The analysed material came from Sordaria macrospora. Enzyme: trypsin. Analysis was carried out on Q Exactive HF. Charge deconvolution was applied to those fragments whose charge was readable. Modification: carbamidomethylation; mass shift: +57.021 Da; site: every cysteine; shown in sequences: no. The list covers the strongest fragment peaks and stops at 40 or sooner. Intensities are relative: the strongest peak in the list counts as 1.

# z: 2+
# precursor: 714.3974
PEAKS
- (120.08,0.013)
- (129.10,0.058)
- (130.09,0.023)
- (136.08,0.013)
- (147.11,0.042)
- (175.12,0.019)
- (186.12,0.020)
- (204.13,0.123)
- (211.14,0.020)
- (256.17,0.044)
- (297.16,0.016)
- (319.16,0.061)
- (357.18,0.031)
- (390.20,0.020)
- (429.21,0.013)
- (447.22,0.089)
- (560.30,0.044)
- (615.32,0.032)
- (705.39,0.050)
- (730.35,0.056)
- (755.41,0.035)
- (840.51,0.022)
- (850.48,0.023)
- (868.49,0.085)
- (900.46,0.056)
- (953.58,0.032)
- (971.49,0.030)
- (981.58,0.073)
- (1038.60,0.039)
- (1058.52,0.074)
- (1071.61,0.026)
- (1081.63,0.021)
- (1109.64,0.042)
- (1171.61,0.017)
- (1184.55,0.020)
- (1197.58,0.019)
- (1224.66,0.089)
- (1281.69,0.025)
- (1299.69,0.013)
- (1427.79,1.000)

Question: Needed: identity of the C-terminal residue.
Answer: K (lysine).

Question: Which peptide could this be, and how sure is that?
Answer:
- [+42.0106]-ASRPTVTIIGADGK (secure, 99%)

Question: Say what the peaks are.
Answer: 147.11 is y1, 204.13 is y2, 319.16 is y3, 390.20 is y4, 447.22 is y5, 560.30 is y6, 1071.61 is y11, 755.41 is b7, 868.49 is b8, 981.58 is b9, 1038.60 is b10, 1109.64 is b11, 1224.66 is b12, 1281.69 is b13, 129.10 is y1-18, 130.09 is y1-17, 186.12 is y2-18, 429.21 is y5-18, 850.48 is b8-18, 953.58 is a9, 1081.63 is a11, 705.39 is parent-18^2+, 1427.79 is parent

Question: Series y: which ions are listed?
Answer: y1, y2, y3, y4, y5, y6 and y11.

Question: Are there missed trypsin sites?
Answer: No site was missed.

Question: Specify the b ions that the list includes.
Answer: b7, b8, b9, b10, b11, b12 and b13.